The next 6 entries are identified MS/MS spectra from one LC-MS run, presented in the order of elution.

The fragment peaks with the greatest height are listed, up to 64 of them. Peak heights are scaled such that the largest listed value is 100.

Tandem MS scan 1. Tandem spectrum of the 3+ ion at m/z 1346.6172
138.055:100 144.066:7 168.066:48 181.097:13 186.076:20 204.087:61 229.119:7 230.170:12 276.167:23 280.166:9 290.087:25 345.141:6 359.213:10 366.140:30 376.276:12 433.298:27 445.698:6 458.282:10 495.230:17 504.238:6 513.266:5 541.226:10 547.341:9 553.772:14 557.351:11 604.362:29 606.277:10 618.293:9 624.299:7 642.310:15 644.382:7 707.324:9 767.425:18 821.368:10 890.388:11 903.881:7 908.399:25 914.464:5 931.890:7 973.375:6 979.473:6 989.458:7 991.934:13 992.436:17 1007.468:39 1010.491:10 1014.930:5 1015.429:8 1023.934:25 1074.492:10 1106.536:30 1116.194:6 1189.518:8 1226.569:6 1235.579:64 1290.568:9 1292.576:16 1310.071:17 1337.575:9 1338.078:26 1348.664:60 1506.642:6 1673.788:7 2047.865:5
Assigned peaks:
376.276 y1 +K(+229.16)
433.298 y2 +G
547.341 y3 +N
604.362 y4 +G
767.425 y5 +Y
914.464 y6 +M(+15.99)
1074.492 y7 +C(+57.02)
1189.518 y8 +D
1290.568 y9 +T
1506.642 y11 +SE
931.890 y15 2+
1023.934 y17 2+ +PS
606.277 b3 +(+229.16)-C(+57.02)SE
707.324 b4 +T
821.368 b6 +GG
908.399 b7 +S
1007.468 b8 +V
1106.536 b9 +V
1235.579 b10 +E
1348.664 b11 +L
1010.491 y7-CH4SO
1226.569 y9-CH4SO
991.934 y17-CH4SO 2+
1014.930 y17-H2O 2+
1015.429 y17-NH3 2+
890.388 b7-H2O
989.458 b8-H2O
979.473 a8
229.119 int. VE
345.141 int. SQE
513.266 int. PTVSQ
541.226 int. PSGPSD
642.310 int. PTVSQE
230.170 intact tag
992.436 y17-CH4SO 2+ iso1
First choice: (+229.16)-C(+57.02)SETGGSVVELPTVSQEPSGPSDSETDC(+57.02)M(+15.99)YGNGK(+229.16) at M+2, probability 0.98

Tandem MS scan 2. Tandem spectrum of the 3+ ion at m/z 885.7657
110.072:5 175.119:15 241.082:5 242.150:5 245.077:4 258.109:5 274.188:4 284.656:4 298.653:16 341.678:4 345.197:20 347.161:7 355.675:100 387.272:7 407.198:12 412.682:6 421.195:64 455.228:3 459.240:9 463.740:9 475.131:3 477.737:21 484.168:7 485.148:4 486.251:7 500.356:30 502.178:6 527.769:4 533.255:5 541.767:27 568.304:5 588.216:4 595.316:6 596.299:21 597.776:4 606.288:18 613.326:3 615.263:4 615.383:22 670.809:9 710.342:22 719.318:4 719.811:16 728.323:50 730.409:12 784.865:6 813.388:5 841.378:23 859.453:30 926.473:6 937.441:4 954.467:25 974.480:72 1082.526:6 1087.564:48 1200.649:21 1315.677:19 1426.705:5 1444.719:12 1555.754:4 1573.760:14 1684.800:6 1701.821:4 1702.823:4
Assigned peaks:
175.119 y1 +R
274.188 y2 +V
387.272 y3 +L
500.356 y4 +I
615.383 y5 +D
730.409 y6 +D
859.453 y7 +E
974.480 y8 +D
1087.564 y9 +I
1200.649 y10 +L
1315.677 y11 +D
1444.719 y12 +E
1573.760 y13 +E
1701.821 y14 +Q
345.197 b1 +(+229.16)-N(+0.98)
459.240 b2 +N
596.299 b3 +H
298.653 b3 2+
710.342 b4 +N
355.675 b4 2+
841.378 b5 +M
421.195 b5 2+
954.467 b6 +L
477.737 b6 2+
1082.526 b7 +Q
541.767 b7 2+
606.288 b8 2+ +E
670.809 b9 2+ +E
728.323 b10 2+ +D
784.865 b11 2+ +L
1426.705 y12-H2O
1555.754 y13-H2O
1684.800 y14-NH3
347.161 b4-NH3 2+
412.682 b5-NH3 2+
937.441 b6-NH3
533.255 b7-NH3 2+
597.776 b8-NH3 2+
719.318 b10-H2O 2+
719.811 b10-NH3 2+
568.304 a3
813.388 a5
926.473 a6
242.150 int. LQ
245.077 int. ED
258.109 int. QE
475.131 int. DEDD
502.178 int. QEED
110.072 imm(H)
1702.823 y14 iso1
First choice: (+229.16)-N(+0.98)NHNMLQEEDLIDEDDILVR, probability 0.95

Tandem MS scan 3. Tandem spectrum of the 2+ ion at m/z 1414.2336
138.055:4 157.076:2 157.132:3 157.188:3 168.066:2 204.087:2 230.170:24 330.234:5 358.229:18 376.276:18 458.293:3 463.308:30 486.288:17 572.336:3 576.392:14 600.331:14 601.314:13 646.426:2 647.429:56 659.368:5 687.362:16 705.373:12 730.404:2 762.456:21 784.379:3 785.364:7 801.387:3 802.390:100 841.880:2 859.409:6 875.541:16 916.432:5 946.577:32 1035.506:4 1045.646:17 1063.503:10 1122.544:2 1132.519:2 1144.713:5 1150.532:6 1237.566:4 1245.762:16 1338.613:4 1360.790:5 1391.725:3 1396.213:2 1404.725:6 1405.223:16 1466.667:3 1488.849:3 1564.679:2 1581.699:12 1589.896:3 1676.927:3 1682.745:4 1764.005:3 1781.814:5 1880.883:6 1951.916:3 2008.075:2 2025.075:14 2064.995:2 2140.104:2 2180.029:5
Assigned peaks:
376.276 y1 +K(+229.16)
463.308 y2 +S
576.392 y3 +L
647.429 y4 +A
762.456 y5 +D
875.541 y6 +L
946.577 y7 +A
1045.646 y8 +V
1144.713 y9 +V
1245.762 y10 +T
1360.790 y11 +D
1488.849 y12 +Q
1589.896 y13 +T
1676.927 y14 +S
2025.075 y18
358.229 b1 +(+229.16)-Q
486.288 b2 +Q
601.314 b3 +N(+0.98)
802.390 b5 +SN
859.409 b6 +G
916.432 b7 +G
1063.503 b8 +F
1150.532 b9 +S
1237.566 b10 +S
1338.613 b11 +T
1466.667 b12 +Q
1581.699 b13 +D
1682.745 b14 +T
1781.814 b15 +V
1880.883 b16 +V
1951.916 b17 +A
2064.995 b18 +L
2180.029 b19 +D
784.379 b5-H2O
785.364 b5-NH3
1132.519 b9-H2O
1564.679 b13-NH3
330.234 a1
458.293 a2
1035.506 a8
1122.544 a9
1404.725 p-H2O 2+
1405.223 p-NH3 2+
230.170 intact tag
First choice: (+229.16)-QQN(+0.98)SNGGFSSTQDTVVALDALSK(+229.16) at M+1, probability 0.90

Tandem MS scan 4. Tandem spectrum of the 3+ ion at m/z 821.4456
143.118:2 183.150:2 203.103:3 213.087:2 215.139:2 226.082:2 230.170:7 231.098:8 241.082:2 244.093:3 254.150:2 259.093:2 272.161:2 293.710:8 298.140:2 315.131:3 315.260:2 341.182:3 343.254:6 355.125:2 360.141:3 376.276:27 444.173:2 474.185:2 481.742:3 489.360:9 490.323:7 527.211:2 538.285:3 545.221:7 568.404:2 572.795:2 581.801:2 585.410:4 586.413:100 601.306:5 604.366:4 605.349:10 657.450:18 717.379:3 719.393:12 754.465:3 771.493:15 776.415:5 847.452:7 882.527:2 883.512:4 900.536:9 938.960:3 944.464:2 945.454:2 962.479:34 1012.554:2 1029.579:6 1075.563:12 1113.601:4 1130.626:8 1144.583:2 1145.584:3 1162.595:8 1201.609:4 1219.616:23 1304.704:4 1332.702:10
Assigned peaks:
376.276 y1 +K(+229.16)
489.360 y2 +L
586.413 y3 +P
293.710 y3 2+
657.450 y4 +A
771.493 y5 +N
900.536 y6 +E
1029.579 y7 +E
1130.626 y8 +T
343.254 b1 +(+229.16)-I
490.323 b2 +F
604.366 b3 +N
719.393 b4 +N(+0.98)
776.415 b5 +G
847.452 b6 +A
962.479 b7 +D
1075.563 b8 +L
1162.595 b9 +S
1219.616 b10 +G
1332.702 b11 +I
568.404 y3-H2O
754.465 y5-NH3
882.527 y6-H2O
883.512 y6-NH3
1012.554 y7-NH3
1113.601 y8-NH3
944.464 b7-H2O
945.454 b7-NH3
1144.583 b9-H2O
1201.609 b10-H2O
315.260 a1
1304.704 a11
203.103 int. TE-CO
213.087 int. TE-H2O
215.139 int. IT
226.082 int. EN-H2O
231.098 int. TE
241.082 int. EE-H2O
244.093 int. EN
254.150 int. GIT-H2O
259.093 int. EE
272.161 int. GIT
315.131 int. ENA
360.141 int. TEE
444.173 int. EENA
474.185 int. TEEN
230.170 intact tag
1145.584 b9-H2O iso1
First choice: (+229.16)-IFNN(+0.98)GADLSGITEENAPLK(+229.16), probability 0.85; or (+229.16)-IFN(+0.98)NGADLSGITEENAPLK(+229.16), probability 0.10
The site of the modification is ambiguous.

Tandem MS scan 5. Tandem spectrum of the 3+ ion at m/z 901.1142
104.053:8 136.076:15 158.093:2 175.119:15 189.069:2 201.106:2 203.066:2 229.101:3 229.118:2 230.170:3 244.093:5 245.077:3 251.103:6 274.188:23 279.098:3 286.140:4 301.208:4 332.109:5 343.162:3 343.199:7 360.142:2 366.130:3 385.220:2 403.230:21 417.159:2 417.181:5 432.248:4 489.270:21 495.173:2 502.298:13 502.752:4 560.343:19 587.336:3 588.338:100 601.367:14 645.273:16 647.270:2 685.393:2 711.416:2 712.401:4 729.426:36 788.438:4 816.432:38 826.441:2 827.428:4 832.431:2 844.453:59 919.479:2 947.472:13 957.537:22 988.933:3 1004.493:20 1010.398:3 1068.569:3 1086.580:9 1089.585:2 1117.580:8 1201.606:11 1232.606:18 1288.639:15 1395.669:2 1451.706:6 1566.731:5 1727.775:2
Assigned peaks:
175.119 y1 +R
274.188 y2 +V
403.230 y3 +E
502.298 y4 +V
601.367 y5 +V
729.426 y6 +Q
844.453 y7 +N(+0.98)
957.537 y8 +I
1086.580 y9 +E
1201.606 y10 +D
1288.639 y11 +S
1451.706 y12 +Y
1566.731 y13 +D
301.208 b1 +(+229.16)-A
432.248 b2 +M
489.270 b3 +G
588.338 b4 +V
685.393 b5 +P
816.432 b6 +M
158.093 y1-NH3
385.220 y3-H2O
711.416 y6-H2O
712.401 y6-NH3
826.441 y7-H2O
827.428 y7-NH3
1068.569 y9-H2O
560.343 a4
788.438 a6
189.069 int. MG
201.106 int. PM-CO
203.066 int. SD
229.101 int. PM
229.118 int. LD
244.093 int. N(+0.98)Q
245.077 int. DE
251.103 int. YS
279.098 int. DY
286.140 int. GLD
332.109 int. SDE
343.162 int. N(+0.98)QV
366.130 int. DYS
495.173 int. YSDE
104.053 imm(M)
136.076 imm(Y)
230.170 intact tag
First choice: (+229.16)-AMGVPMM(+15.99)GLDYSDEIN(+0.98)QVVEVR at M+2, probability 0.90

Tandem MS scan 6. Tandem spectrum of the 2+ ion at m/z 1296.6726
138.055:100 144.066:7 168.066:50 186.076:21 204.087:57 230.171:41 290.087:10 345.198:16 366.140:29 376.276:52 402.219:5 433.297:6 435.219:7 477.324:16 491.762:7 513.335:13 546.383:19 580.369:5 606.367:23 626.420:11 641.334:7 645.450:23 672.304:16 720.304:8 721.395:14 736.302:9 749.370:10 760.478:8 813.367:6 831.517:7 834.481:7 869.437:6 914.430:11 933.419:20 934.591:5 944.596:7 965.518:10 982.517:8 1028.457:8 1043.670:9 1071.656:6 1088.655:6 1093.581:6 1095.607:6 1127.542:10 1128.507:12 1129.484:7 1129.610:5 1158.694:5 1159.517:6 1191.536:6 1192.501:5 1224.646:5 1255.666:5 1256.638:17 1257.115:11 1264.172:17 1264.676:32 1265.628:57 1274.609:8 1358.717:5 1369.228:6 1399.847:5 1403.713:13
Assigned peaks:
376.276 y1 +K(+229.16)
546.383 y3 +GI
645.450 y4 +V
760.478 y5 +D
831.517 y6 +A
944.596 y7 +L
1043.670 y8 +V
1158.694 y9 +D
1399.847 y11 +LQ
813.367 b5
1192.501 b8 +TYD
982.517 y16-NH3 2+
749.370 b5-CH4SO
1128.507 b8-CH4SO
1264.172 p-CH4SO 2+
230.171 intact tag
1264.676 p-CH4SO 2+ iso1
First choice: (+229.16)-FSM(+15.99)SDTYDLQDVLADVGIK(+229.16) at M+1, probability 0.99

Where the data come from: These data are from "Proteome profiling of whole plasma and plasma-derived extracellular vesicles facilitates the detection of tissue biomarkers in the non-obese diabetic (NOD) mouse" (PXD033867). Sample: Mus musculus. Plasma from pre-diabetic NOD mice (a type 1 diabetes model) was profiled as whole depleted plasma and as plasma-derived extracellular vesicle fractions. The aim was to test whether parallel analysis increases proteome depth and helps find tissue-enriched proteins. Plasma depleted of albumin, transferrin and IgG, TMT 10-plex labelled, peptides fractionated by HiRIEF (IPG 3-10), then LC-MS/MS on Q Exactive HF. Proteolysis was carried out with trypsin. The peptide ions were fragmented by HCD; the mass spectrometer was Q Exactive HF.